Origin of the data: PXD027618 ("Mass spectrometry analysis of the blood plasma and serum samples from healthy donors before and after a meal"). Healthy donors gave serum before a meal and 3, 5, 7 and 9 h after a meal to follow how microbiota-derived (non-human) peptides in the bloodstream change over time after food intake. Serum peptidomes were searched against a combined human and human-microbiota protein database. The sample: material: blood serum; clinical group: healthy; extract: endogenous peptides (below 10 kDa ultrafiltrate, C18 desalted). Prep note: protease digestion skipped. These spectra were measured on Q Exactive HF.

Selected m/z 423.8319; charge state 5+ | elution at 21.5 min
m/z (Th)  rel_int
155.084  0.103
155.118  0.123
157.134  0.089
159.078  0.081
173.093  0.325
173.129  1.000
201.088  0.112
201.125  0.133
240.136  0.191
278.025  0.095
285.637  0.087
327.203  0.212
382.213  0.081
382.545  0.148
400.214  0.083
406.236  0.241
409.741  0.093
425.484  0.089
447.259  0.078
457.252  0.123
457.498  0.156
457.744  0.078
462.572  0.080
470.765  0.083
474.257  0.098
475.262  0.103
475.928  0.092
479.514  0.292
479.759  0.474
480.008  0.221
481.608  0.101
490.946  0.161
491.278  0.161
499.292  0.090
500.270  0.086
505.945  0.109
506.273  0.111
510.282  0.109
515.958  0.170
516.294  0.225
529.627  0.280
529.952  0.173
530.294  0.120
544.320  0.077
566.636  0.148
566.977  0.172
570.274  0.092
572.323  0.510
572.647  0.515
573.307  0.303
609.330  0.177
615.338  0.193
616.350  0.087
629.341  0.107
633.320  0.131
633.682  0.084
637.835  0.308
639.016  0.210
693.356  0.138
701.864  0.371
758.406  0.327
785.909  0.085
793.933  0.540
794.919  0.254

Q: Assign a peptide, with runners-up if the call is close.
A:
* TVAEKALQEYRKKHREE (0.99)

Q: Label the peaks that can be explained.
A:
- a2, 173.129
- y12^2, 793.933
- y13^3, 572.323
- y10^2, 701.864
- y11^2, 758.406
- int(AE-CO), 173.093
- y9^2, 637.835
- y8^2, 573.307
- y12^3, 529.627
- b13^3 iso1, 516.294
- y15^3, 639.016
- y14^3, 615.338
- b13^3, 515.958
- y8^3, 382.545
- y10-NH3^2, 693.356
- b2, 201.125
- int(AE), 201.088
- y11^3, 505.945
- y4, 570.274
- y4^2, 285.637